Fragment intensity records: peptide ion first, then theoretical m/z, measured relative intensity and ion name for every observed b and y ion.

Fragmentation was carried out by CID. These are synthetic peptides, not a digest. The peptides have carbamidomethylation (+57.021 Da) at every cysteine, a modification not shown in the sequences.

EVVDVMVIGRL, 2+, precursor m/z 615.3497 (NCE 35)
549.8024: 100.0 [b10++]
458.3085: 31.2 [y4+]
345.2245: 25.1 [y3+]
688.4174: 22.5 [y6+]
557.3770: 21.0 [y5+]
542.2820: 13.2 [b5+]
885.4750: 12.4 [b8+]
772.3909: 11.5 [b7+]
902.5128: 6.2 [y8+]
1001.5812: 6.1 [y9+]
288.2030: 5.8 [y2+]
942.4965: 5.4 [b9+]
787.4858: 5.4 [y7+]
673.3225: 5.2 [b6+]
443.2137: 4.7 [b4+]
328.1867: 4.0 [b3+]
1098.5975: 3.0 [b10+]
501.2943: 2.5 [y9++]
229.1183: 2.5 [b2+]
550.8284: 2.4 [y10++]
344.7124: 0.6 [y6++]
279.1921: 0.5 [y5++]
1100.6497: 0.4 [y10+]
394.2466: 0.3 [y7++]

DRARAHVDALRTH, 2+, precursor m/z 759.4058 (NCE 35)
701.8923: 100.0 [y12++]
681.8711: 72.9 [b12++]
597.3467: 52.3 [y5+]
921.4650: 22.9 [b8+]
631.3472: 12.8 [b11++]
806.4380: 4.0 [b7+]
712.3737: 3.8 [y6+]
623.8418: 3.4 [y11++]
1019.5381: 3.4 [y9+]
553.2967: 2.2 [b10++]
1246.6763: 1.7 [y11+]
707.3696: 1.4 [b6+]
461.2361: 1.2 [b8++]
948.5010: 1.1 [y8+]
499.2736: 1.0 [b4+]
588.3232: 0.9 [y10++]
413.2256: 0.5 [y3+]
811.4421: 0.4 [y7+]
570.3107: 0.4 [b5+]
526.3096: 0.3 [y4+]
343.1725: 0.3 [b3+]
1175.6392: 0.3 [y10+]
257.1244: 0.3 [y2+]
1105.5861: 0.2 [b10+]
992.5021: 0.2 [b9+]
1261.6873: 0.2 [b11+]
272.1353: 0.1 [b2+]

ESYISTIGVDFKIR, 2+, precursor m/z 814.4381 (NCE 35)
834.4832: 100.0 [y7+]
1135.6470: 60.6 [y10+]
563.3664: 31.4 [y4+]
947.5673: 28.4 [y8+]
1048.6150: 26.4 [y9+]
678.3933: 24.5 [y5+]
706.4008: 12.5 [y12++]
777.4617: 12.5 [y6+]
624.8691: 12.4 [y11++]
568.3271: 7.9 [y10++]
1248.7311: 7.2 [y11+]
380.1452: 6.4 [b3+]
749.9169: 5.7 [y13++]
493.2293: 4.6 [b4+]
1453.7573: 3.9 [b13+]
681.3090: 3.2 [b6+]
416.2980: 3.0 [y3+]
1065.5099: 2.6 [b10+]
794.3931: 2.1 [b7+]
950.4829: 1.8 [b9+]
288.2030: 1.8 [y2+]
474.2873: 1.5 [y8++]
580.2613: 1.5 [b5+]
524.8111: 1.3 [y9++]
851.4146: 0.9 [b8+]
1411.7944: 0.8 [y12+]
1340.6732: 0.5 [b12+]
1212.5782: 0.5 [b11+]
727.3823: 0.2 [b13++]

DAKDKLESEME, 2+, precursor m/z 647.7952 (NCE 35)
590.2817: 100.0 [y10++]
574.2686: 60.3 [b10++]
554.7632: 41.1 [y9++]
800.4149: 35.4 [b7+]
1016.4895: 32.3 [b9+]
980.4241: 26.3 [y8+]
279.1009: 25.5 [y2+]
865.3972: 13.2 [y7+]
495.1755: 13.0 [y4+]
671.3723: 12.9 [b6+]
430.1932: 11.4 [b4+]
887.4469: 10.2 [b8+]
558.2882: 9.6 [b5+]
1147.5299: 9.0 [b10+]
508.7484: 8.6 [b9++]
624.2181: 8.1 [y5+]
737.3022: 7.3 [y6+]
315.1663: 3.3 [b3+]
444.2271: 3.0 [b8++]
1108.5190: 2.9 [y9+]
490.7157: 2.7 [y8++]
408.1435: 2.0 [y3+]
433.2022: 1.0 [y7++]
187.0713: 0.8 [b2+]
336.1898: 0.4 [b6++]
1179.5562: 0.1 [y10+]

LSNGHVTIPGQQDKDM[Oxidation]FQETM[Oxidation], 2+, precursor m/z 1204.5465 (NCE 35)
1586.6461: 100.0 [y13+]
822.4468: 68.0 [b8+]
1071.4996: 14.2 [b19++]
1122.0236: 13.8 [b20++]
608.3151: 11.8 [b6+]
1800.7778: 10.8 [y15+]
1104.4884: 10.4 [y19++]
1104.5796: 10.4 [b11+]
709.3628: 9.9 [b7+]
1347.6652: 9.4 [b13+]
1047.4669: 7.9 [y18++]
1061.4279: 7.4 [y8+]
1006.9784: 6.9 [b18++]
1699.7302: 6.9 [y14+]
1590.7871: 5.4 [b15+]
509.2467: 4.8 [b5+]
1475.7601: 4.7 [b14+]
1884.8909: 4.5 [b17+]
1737.8225: 4.4 [b16+]
818.3059: 3.8 [y6+]
671.2705: 3.1 [y5+]
933.3328: 2.9 [y7+]
1232.6382: 2.7 [b12+]
1176.4547: 2.5 [y9+]
1489.5934: 2.4 [y12+]
919.4996: 2.1 [b9+]
1304.5133: 2.1 [y10+]
1148.0044: 1.5 [y20++]
869.4149: 1.3 [b16++]
674.3362: 1.1 [b13++]
1899.8463: 1.0 [y16+]
396.1435: 0.5 [y3+]
738.3837: 0.4 [b14++]
950.4268: 0.4 [y16++]

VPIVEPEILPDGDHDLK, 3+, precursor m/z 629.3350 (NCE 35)
448.7090: 100.0 [y8++]
896.4108: 98.1 [y8+]
877.5029: 65.4 [b8+]
845.4384: 54.9 [y15++]
813.9041: 52.9 [b15++]
674.8408: 38.4 [y12++]
764.4189: 32.8 [b7+]
990.5870: 30.1 [b9+]
788.8963: 27.5 [y14++]
739.3621: 22.5 [y13++]
893.9647: 15.4 [y16++]
260.1969: 14.3 [y2+]
684.3311: 11.6 [y6+]
538.3235: 11.3 [b5+]
870.4462: 10.9 [b16++]
799.3581: 10.7 [y7+]
505.2511: 9.3 [y9++]
561.7931: 7.0 [y10++]
512.2827: 6.2 [y4+]
1009.4949: 5.4 [y9+]
310.2125: 5.1 [b3+]
409.2809: 4.9 [b4+]
342.6692: 4.9 [y6++]
756.3907: 4.1 [b14++]
197.1284: 2.9 [b2+]
375.2238: 2.6 [y3+]
1202.6667: 1.9 [b11+]
400.1827: 1.5 [y7++]
635.3763: 1.0 [b6+]
314.1585: 0.9 [y5++]
1348.6743: 0.7 [y12+]
1122.5790: 0.6 [y10+]
1087.6398: 0.5 [b10+]
1374.7151: 0.1 [b13+]
1511.7740: 0.1 [b14+]
188.1155: 0.1 [y3++]

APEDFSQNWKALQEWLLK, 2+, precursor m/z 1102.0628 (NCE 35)
895.9830: 100.0 [y14++]
1000.5826: 96.6 [y8+]
1128.6776: 53.0 [y9+]
1644.7653: 50.1 [b14+]
929.5455: 42.7 [y7+]
559.3602: 38.3 [y4+]
1018.0178: 37.7 [y16++]
1428.7998: 34.9 [y11+]
1314.7568: 34.4 [y10+]
1387.6641: 33.3 [b12+]
816.4614: 32.8 [y6+]
1075.4480: 31.4 [b9+]
1203.5430: 27.5 [b10+]
688.4028: 24.7 [y5+]
560.2351: 22.2 [b5+]
1515.7227: 19.7 [b13+]
889.3687: 18.9 [b8+]
1274.5801: 18.3 [b11+]
822.4489: 18.2 [y13++]
822.8863: 18.2 [b14++]
1643.8904: 16.8 [y13+]
775.3257: 14.4 [b7+]
1029.0100: 13.7 [b17++]
1556.8584: 10.7 [y12+]
1830.8446: 10.6 [b15+]
373.2809: 10.0 [y3+]
413.1667: 9.8 [b4+]
758.3650: 8.0 [b13++]
1943.9286: 7.4 [b16+]
915.9259: 7.0 [b15++]
1790.9589: 6.7 [y14+]
647.2672: 5.7 [b6+]
778.9328: 5.5 [y12++]
602.2751: 3.1 [b10++]
1905.9857: 2.5 [y15+]
694.3357: 1.3 [b12++]

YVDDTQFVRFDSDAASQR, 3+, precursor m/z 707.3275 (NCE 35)
929.4218: 100.0 [y16++]
576.7733: 14.3 [y10++]
871.9083: 7.5 [y15++]
814.3948: 6.3 [y14++]
763.8710: 5.2 [y13++]
734.3428: 4.9 [y7+]
263.1390: 4.8 [b2+]
699.8417: 4.5 [y12++]
693.8199: 4.0 [b11++]
626.3074: 3.3 [y11++]
532.2838: 3.3 [y5+]
461.2467: 3.2 [y4+]
978.9559: 3.0 [y17++]
830.3679: 2.9 [b14++]
794.8494: 2.9 [b13++]
647.3107: 2.7 [y6+]
865.8865: 2.7 [b15++]
968.4360: 2.6 [b8+]
390.2096: 2.2 [y3+]
996.4381: 2.1 [y9+]
562.7722: 2.0 [b9++]
737.3359: 1.7 [b12++]
849.3697: 1.4 [y8+]
869.3676: 1.3 [b7+]
594.2406: 1.2 [b5+]
1124.5371: 1.2 [b9+]
722.2991: 1.0 [b6+]
493.1929: 0.9 [b4+]
378.1660: 0.9 [b3+]
909.4025: 0.8 [b16++]
636.3064: 0.7 [b10++]
973.4318: 0.6 [b17++]
303.1775: 0.4 [y2+]
324.1590: 0.3 [y6++]
1386.6324: 0.1 [b11+]
1152.5392: 0.1 [y10+]
1271.6055: 0.1 [b10+]
266.6455: 0.1 [y5++]
1659.7285: 0.1 [b14+]
1398.6760: 0.1 [y12+]
1473.6644: 0.1 [b12+]
231.1270: 0.1 [y4++]
425.1885: 0.1 [y8++]
1588.6914: 0.1 [b13+]

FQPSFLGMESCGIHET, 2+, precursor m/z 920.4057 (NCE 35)
782.8422: 100.0 [y14++]
1564.6770: 16.3 [y14+]
1120.4398: 12.8 [y10+]
860.8765: 12.7 [b15++]
803.3352: 9.2 [y7+]
720.3715: 5.3 [b6+]
1233.5238: 4.6 [y11+]
1037.4761: 3.0 [b9+]
932.3778: 2.9 [y8+]
1063.4183: 2.7 [y9+]
556.2725: 2.6 [y5+]
386.1670: 2.5 [y3+]
716.3032: 2.4 [y6+]
276.1343: 2.3 [b2+]
796.3552: 2.3 [b14++]
1454.6443: 2.1 [b13+]
1380.5923: 1.9 [y12+]
777.3930: 1.3 [b7+]
1284.5387: 1.2 [b11+]
1124.5081: 1.2 [b10+]
607.2875: 1.1 [b5+]
908.4335: 1.1 [b8+]
690.7997: 0.7 [y12++]
617.2656: 0.5 [y11++]
499.2511: 0.5 [y4+]
460.2191: 0.4 [b4+]
373.1870: 0.3 [b3+]
1467.6243: 0.3 [y13+]
1341.5602: 0.3 [b12+]
532.2128: 0.2 [y9++]
1591.7032: 0.2 [b14+]
734.3158: 0.1 [y13++]
1720.7458: 0.1 [b15+]